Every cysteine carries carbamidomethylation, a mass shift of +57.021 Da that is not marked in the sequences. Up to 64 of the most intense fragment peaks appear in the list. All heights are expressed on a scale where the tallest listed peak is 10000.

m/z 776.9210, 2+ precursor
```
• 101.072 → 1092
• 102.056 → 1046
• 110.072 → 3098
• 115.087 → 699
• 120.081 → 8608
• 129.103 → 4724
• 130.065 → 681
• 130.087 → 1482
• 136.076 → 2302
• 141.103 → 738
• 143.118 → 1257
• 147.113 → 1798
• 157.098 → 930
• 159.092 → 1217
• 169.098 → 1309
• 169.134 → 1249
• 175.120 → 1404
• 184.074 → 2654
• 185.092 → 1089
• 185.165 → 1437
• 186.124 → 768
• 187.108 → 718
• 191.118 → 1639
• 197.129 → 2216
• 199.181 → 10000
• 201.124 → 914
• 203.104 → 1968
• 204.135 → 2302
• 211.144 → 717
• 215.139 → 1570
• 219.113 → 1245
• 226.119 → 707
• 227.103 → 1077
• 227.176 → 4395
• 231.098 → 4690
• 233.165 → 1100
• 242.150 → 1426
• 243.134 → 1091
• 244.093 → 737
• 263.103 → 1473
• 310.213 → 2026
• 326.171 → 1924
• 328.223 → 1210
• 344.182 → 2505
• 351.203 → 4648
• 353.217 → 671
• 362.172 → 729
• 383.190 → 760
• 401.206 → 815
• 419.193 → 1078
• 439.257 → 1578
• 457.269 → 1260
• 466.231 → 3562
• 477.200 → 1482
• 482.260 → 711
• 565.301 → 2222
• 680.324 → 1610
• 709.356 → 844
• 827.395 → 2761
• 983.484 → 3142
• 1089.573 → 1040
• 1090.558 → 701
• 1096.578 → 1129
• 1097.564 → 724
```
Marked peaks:
147.113: y1
204.135: y2
351.203: y3
466.231: y4
565.301: y5
680.324: y6
827.395: y7
983.484: y9
1096.578: y10
227.176: b2
328.223: b3
457.269: b4
129.103: y1-H2O
130.087: y1-NH3
186.124: y2-H2O
187.108: y2-NH3
310.213: b3-H2O
439.257: b4-H2O
199.181: a2
157.098: int GV
197.129: int IT-H2O
203.104: int TE-CO
215.139: int IT
231.098: int TE
243.134: int EL
263.103: int FD
326.171: int ITE-H2O
344.182: int ITE
362.172: int VFD
401.206: int TELG
419.193: int GVFD
477.200: int FDVD
102.056: E immonium
120.081: F immonium
Peptide matches:
  IITELGVFDVDFGK 99%
Chemical formula: C73H113N15O22
Mass error: +5.8 ppm
Bond coverage: 11 of 13
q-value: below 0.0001
Protein: Succinyl-CoA:3-ketoacid-coenzyme A transferase (NCU06881, Q7S3H2)
Position in protein: 469-482
Taxon: Neurospora crassa
Neutral mass: 1551.827 Da

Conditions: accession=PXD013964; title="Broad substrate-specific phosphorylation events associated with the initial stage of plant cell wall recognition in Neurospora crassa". Biological source: Neurospora crassa. Experimental condition: strain: FGSC 2489; genotype: wild type; medium: Vogel's salts, pre-grown on 2% sucrose; treatment: D-galacturonic acid + L-rhamnose; dose: 1 mM each; time: 2 minute. Digested with trypsin. MS instrument: Q Exactive.